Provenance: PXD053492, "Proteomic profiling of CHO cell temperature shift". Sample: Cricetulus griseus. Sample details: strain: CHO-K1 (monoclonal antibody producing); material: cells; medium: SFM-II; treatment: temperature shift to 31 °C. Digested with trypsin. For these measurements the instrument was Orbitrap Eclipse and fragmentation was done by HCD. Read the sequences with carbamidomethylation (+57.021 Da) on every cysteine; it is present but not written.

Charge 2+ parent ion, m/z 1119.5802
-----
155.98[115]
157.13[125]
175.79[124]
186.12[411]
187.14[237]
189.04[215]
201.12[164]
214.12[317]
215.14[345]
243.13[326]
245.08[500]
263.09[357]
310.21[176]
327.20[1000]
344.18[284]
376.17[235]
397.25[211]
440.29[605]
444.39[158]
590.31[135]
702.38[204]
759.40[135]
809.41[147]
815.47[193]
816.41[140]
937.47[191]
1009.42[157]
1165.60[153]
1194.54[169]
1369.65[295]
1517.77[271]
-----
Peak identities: a2 (186.12); int LT-CO (187.14); int SI (201.12); b2 (214.12); int LT (215.14); int IE (243.13); y2-H2O (245.08); y2 (263.09); b3 (327.20); int TIE (344.18); y3 (376.17); b4 (440.29); y5 (590.31); b6 (702.38); b7 (815.47); b15-H2O (1517.77)
Ranking:
1. NVLIFDLGGGTFDVSILTIED: probable, 90%
PTMs: none
Matched intensity: 69%
Cleavages seen: 8 of 20
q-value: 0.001
Precursor neutral mass: 2237.146 Da
Order not fixed by the main ion series: N1-V2, F5-D6, G8-I16, L17-T18, E20-D21